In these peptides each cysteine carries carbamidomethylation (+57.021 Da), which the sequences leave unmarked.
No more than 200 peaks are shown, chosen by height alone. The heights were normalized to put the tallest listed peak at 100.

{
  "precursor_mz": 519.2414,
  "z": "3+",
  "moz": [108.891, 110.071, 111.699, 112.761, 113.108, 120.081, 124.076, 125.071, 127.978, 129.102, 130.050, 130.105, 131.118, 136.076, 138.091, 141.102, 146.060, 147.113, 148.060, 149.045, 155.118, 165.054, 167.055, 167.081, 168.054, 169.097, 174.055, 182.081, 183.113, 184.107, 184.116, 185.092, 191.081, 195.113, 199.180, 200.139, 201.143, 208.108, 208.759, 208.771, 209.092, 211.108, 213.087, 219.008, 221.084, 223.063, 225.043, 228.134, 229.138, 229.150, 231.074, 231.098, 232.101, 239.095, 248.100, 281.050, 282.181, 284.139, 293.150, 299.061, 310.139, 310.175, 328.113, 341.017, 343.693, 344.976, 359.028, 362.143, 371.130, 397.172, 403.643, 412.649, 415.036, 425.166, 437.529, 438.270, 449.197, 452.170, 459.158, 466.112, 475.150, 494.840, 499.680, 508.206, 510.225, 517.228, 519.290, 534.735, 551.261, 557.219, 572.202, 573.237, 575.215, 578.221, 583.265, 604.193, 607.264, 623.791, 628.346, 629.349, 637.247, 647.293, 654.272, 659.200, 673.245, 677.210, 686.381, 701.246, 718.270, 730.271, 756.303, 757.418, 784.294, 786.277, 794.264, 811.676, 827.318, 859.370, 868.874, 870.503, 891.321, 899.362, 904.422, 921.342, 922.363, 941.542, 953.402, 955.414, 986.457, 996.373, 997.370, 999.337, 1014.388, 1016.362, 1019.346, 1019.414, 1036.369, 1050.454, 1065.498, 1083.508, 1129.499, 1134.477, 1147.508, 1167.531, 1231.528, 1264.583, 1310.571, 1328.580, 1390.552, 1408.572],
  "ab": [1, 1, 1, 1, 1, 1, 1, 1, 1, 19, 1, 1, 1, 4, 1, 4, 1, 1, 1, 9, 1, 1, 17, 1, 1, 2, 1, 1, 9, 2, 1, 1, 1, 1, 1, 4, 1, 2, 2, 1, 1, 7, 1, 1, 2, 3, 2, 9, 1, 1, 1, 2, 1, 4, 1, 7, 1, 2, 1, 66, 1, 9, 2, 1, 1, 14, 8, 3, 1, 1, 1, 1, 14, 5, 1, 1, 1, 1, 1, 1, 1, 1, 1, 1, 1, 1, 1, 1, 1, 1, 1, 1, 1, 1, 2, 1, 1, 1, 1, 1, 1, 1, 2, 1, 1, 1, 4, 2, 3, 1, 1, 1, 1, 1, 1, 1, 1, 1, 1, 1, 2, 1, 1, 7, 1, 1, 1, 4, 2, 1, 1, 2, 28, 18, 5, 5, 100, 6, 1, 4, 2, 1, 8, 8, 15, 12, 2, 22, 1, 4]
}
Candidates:
* INPPDDM(+15.99)EW(+3.99)KKY (0.40)
Neutral mass: 1554.702 Da
Fragment annotation:
- 136.076: immonium Y
- 182.081: y1
- 200.139: a2
- 201.143: a2 13C
- 211.108: b2-NH3
- 228.134: b2
- 229.138: b2 13C
- 293.150: y2-NH3
- 310.175: y2
- 438.270: y3
- 510.225: y7++
- 607.264: y9-H2O++
- 628.346: y4
- 904.422: y6
- 1134.477: y8
- 1167.531: y9-CH4SO
- 1231.528: y9
- 1264.583: y10-CH4SO
- 1310.571: y10-H2O
- 1328.580: y10

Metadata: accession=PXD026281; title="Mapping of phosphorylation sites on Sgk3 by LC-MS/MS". The sample was obtained from Homo sapiens. Enzyme used for proteolysis: Glu-C. The measurements were made on Q Exactive. Processing: isotope clusters collapsed and converted to charge 1; other peaks left as measured.